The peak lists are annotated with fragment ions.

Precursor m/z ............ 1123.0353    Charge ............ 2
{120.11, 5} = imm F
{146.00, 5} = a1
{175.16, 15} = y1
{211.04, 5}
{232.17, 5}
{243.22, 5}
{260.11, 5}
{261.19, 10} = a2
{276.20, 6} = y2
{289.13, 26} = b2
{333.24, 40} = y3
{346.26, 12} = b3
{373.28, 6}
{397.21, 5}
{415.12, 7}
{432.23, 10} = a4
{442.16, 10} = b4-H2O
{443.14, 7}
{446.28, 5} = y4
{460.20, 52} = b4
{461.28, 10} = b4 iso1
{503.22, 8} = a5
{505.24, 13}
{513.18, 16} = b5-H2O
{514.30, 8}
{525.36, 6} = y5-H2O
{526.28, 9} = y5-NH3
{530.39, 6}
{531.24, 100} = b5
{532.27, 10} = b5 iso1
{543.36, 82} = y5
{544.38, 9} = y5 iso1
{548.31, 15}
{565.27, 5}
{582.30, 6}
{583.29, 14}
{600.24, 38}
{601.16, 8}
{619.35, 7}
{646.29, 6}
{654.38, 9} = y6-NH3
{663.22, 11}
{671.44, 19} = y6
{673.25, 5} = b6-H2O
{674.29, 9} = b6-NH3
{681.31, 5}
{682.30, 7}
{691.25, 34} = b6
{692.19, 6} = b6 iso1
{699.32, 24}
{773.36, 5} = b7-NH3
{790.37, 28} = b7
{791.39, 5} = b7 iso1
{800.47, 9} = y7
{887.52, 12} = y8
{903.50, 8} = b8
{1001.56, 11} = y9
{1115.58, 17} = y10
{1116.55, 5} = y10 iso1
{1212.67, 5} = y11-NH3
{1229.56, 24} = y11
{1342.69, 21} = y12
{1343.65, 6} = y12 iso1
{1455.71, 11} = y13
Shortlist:
* (+26)-FDGNAC(cam)VILNNNSEQPIGTR, moderate, 75%
Precursor neutral mass: 2244.056 Da

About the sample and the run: Sample species: Salmonella phage SPN3US. Sample conditions: material: cells; medium: M9CA medium with glucose. Proteolysis: trypsin. Tandem mass spectra were obtained on Orbitrap Fusion Lumos. Expect fragment mass errors of up to 0.5 m/z.